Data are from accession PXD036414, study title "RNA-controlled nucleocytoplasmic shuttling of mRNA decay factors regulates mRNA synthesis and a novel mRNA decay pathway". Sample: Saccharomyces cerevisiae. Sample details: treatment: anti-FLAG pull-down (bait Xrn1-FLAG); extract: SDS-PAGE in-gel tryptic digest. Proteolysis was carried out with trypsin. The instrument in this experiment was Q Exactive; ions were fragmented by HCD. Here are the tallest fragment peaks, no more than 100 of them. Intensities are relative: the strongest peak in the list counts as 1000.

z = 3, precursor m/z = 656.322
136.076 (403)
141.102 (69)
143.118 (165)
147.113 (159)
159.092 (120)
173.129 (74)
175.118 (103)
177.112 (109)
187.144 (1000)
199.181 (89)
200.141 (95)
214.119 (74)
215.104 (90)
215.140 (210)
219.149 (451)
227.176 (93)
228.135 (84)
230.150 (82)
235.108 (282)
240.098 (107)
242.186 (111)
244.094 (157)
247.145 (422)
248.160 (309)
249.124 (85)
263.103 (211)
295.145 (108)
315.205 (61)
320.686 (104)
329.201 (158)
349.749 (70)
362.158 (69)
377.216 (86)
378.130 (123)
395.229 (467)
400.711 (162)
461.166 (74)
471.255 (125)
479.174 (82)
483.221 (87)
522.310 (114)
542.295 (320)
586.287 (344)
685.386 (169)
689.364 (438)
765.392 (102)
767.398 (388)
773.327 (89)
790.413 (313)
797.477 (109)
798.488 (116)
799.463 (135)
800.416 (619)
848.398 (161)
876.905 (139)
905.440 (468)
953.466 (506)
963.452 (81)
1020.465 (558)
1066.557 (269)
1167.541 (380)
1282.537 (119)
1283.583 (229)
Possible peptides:
1) TLKDQVDFDDTFFFTK (high)
Calculated mass: 1965.9360 Da; Intensity explained: 57%; Bonds covered: 11 of 15; Protein: Sister chromatid cohesion protein PDS5 (PDS5, Q04264); Neutral mass: 1965.944 Da; Residues whose order the peaks leave open: T1-L2, K3-V6
Fragment matches: a2 (187.144) | b7 (800.416) | y8 (1020.465) | y7 (905.440) | y3 (395.229) | y5 (689.364) | y9 (1167.541) | y4 (542.295) | y6 (790.413) | y2 (248.160) | internal DF-28 (235.108) | internal DF (263.103) | b2 (215.140) | b6 (685.386) | b7^2 (400.711) | y1 (147.113) | internal DQ (244.094) | y14^2 (876.905) | internal KDQV (471.255) | internal DFD (378.130) | internal LK (242.186) | internal FF (295.145) | internal QV-28 (200.141) | internal VD (215.104) | y3-18 (377.216) | internal TF (249.124) | internal QV (228.135) | y2-18 (230.150) | internal FDDT (479.174)